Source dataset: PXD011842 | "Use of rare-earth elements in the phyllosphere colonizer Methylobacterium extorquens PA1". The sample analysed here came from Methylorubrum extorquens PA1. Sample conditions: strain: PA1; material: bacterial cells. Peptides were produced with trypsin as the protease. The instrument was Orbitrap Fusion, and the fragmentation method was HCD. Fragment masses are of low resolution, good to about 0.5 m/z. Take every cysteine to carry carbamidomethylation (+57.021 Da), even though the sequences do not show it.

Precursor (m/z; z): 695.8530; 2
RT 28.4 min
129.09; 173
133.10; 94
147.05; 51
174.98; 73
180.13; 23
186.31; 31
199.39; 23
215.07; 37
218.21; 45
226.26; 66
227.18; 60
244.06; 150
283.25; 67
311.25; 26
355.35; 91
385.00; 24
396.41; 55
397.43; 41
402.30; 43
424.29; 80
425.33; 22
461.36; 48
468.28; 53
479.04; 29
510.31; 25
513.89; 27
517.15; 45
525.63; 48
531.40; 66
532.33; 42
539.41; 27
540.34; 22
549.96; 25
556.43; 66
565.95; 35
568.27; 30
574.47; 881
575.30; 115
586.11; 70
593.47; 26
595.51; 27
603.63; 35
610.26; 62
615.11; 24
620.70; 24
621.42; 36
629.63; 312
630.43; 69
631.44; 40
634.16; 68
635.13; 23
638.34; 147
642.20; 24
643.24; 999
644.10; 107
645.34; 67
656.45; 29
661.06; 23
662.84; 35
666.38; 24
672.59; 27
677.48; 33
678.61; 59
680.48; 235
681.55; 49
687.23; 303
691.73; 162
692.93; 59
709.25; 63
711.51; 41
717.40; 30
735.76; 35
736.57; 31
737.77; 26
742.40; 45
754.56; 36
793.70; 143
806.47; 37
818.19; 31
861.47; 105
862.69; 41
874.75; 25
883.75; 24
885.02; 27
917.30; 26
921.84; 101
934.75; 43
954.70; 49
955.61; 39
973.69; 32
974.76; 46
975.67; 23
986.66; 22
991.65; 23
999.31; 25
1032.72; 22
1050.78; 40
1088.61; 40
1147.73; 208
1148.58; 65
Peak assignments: 574.47 = y9++, 629.63 = y10-H2O++, 687.23 = parent-H2O++, 680.48 = y5, 1147.73 = y9, 244.06 = b2, 638.34 = y10++, 793.70 = y6, 921.84 = y7, 226.26 = b2-H2O, 1148.58 = y9 iso1, 681.55 = y5 iso1, 711.51 = b6, 1050.78 = y8, 973.69 = b8, 1032.72 = y8-H2O
Proposed sequence: DQPEKIYVQDR
Confidence in the match: very high
Mods: none
Chemical formula: C60H95N17O21
Monoisotopic mass: 1389.6888 Da
Mass error: +1.9 ppm
Backbone bonds with an ion: 7 of 10
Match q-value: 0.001
Stretches of unproven order: Y7-V8, Q9-R11